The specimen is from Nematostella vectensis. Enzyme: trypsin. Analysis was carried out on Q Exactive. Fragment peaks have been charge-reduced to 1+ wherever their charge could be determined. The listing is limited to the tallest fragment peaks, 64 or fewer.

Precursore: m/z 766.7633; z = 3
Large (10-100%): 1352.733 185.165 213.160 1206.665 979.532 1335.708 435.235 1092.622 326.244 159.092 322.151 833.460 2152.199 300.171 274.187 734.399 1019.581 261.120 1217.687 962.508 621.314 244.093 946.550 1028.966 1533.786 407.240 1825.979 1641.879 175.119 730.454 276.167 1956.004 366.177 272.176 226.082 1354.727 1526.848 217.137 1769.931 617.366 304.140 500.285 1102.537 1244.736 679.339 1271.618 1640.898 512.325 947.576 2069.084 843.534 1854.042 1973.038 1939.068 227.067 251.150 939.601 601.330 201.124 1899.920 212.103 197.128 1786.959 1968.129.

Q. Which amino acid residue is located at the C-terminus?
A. Glutamine, symbol Q.

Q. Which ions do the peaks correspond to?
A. 261.120 (y2 +NQ), 979.532 (y9), 1092.622 (y10 +L), 1352.733 (y12 +PY), 1786.959 (y16), 1973.038 (y17 +W), 213.160 (b2 +VI), 326.244 (b3 +L), 512.325 (b4 +W), 833.460 (b7 +PSH), 946.550 (b8 +I), 1206.665 (b10 +PY), 1854.042 (b16), 1019.581 (b18^2 +IA), 2152.199 (b19 +N), 244.093 (y2-17), 962.508 (y9-17), 1335.708 (y12-17), 1769.931 (y16-17), 1956.004 (y17-17), 2069.084 (y18-17), 185.165 (a2), 201.124 (internal SI), 251.150 (internal HI), 272.176 (internal LW-28), 300.171 (internal LW), 304.140 (internal PSH-18), 322.151 (internal PSH), 435.235 (internal PSHI), 159.092 (Imm-W)

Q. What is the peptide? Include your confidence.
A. VILWPSHIPYLPRPPSIANQ (high, 99%)